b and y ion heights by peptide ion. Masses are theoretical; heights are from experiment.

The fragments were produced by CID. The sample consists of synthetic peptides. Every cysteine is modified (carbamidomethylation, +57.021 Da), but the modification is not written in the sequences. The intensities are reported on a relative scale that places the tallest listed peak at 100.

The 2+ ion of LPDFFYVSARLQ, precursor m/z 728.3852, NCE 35
260.160=6 "y2"
326.171=10 "b3"
416.262=20 "y3"
473.239=14 "b4"
487.299=27 "y4"
492.269=2 "y8^2"
574.331=100 "y5"
598.809=28 "b10^2"
620.308=23 "b5"
655.351=27 "b11^2"
671.843=42 "y11^2"
673.399=75 "y6"
783.371=22 "b6"
836.462=93 "y7"
882.440=29 "b7"
969.472=5 "b8"
983.531=58 "y8"
1040.509=6 "b9"
1130.599=14 "y9"
1196.610=20 "b10"
1245.626=14 "y10"
1309.694=18 "b11"
1342.679=2 "y11"

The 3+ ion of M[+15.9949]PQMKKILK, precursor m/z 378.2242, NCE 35
147.113=17 "y1"
245.095=4 "b2"
251.192=17 "y4^2"
260.197=17 "y2"
437.238=8 "b7^2"
444.789=8 "y7^2"
493.315=100 "y8^2"
493.780=79 "b8^2"
501.376=12 "y4"

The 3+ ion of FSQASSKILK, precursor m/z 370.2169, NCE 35
130.602=1 "y2^2"
147.113=2 "y1"
235.108=9 "b2"
260.197=1 "y2"
338.224=2 "y6^2"
363.166=1 "b3"
425.227=7 "b8^2"
437.771=19 "y8^2"
481.287=100 "y9^2"
675.440=2 "y6"
746.477=3 "y7"

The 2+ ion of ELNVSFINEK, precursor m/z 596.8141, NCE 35
243.134=5 "b2"
276.155=3 "y2"
325.679=2 "y5^2"
357.177=7 "b3"
369.195=2 "y6^2"
390.198=20 "y3"
418.729=2 "y7^2"
456.245=8 "b4"
475.751=6 "y8^2"
503.282=26 "y4"
532.293=13 "y9^2"
543.277=12 "b5"
650.351=23 "y5"
690.346=3 "b6"
737.383=100 "y6"
803.430=4 "b7"
836.451=12 "y7"
917.473=2 "b8"
950.494=14 "y8"
1046.515=3 "b9"
1063.578=1 "y9"

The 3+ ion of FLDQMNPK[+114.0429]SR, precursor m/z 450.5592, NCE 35
175.119=5 "y1"
261.160=24 "b2"
262.151=16 "y2"
301.174=39 "y4^2"
358.196=14 "y5^2"
376.187=7 "b3"
487.745=10 "y7^2"
504.289=15 "y3"
544.763=12 "b8^2"
545.259=100 "y8^2"
588.279=3 "b9^2"
601.342=49 "y4"
635.286=13 "b5"
715.385=8 "y5"
749.329=5 "b6"
846.381=4 "b7"

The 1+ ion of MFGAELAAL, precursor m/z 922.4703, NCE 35
516.303=2 "y5"
536.217=3 "b5"
587.340=2 "y6"
644.361=12 "y7"
649.301=13 "b6"
720.339=57 "b7"
791.376=100 "b8"